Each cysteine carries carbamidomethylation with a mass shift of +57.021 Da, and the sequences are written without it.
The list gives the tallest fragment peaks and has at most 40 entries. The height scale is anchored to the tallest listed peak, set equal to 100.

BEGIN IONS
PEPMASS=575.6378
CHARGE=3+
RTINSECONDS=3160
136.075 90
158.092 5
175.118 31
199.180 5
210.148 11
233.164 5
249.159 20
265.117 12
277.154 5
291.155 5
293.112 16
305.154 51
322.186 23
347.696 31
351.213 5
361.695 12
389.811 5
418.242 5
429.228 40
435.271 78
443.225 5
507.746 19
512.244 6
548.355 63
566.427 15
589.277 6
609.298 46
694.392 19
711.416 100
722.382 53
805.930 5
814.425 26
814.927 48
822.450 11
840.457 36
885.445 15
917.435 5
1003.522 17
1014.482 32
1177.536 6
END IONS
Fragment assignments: Imm-Y = 136.075; y1-NH3 = 158.092; y1 = 175.118; int IY-CO = 249.159; int YE-CO = 265.117; int IY = 277.154; int YE = 293.112; b5^2+ = 305.154; y2 = 322.186; y5-NH3^2+ = 347.696; b3 = 351.213; b6^2+ = 361.695; y3-NH3 = 418.242; y3 = 435.271; b7^2+ = 443.225; b8^2+ = 507.746; int PREE = 512.244; y4 = 548.355; b9^2+ = 589.277; b5 = 609.298; y5-NH3 = 694.392; y5 = 711.416; b6 = 722.382; y12^2+ = 814.425; y12^2+ 13C = 814.927; y6-H2O = 822.450; y6 = 840.457; b7 = 885.445; y7 = 1003.522; b8 = 1014.482
Proposed sequence: PPREEIYEYIIFR, probability 99%
PTMs: none
Molecular formula: C82H121N19O22
Calculated monoisotopic mass: 1723.8934 Da
Bond coverage: 10 of 12
Organism: Homo sapiens
Measured neutral mass: 1723.892 Da
Residues the ladder does not order: P2-R3

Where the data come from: The material is from Homo sapiens. Fragmentation: HCD.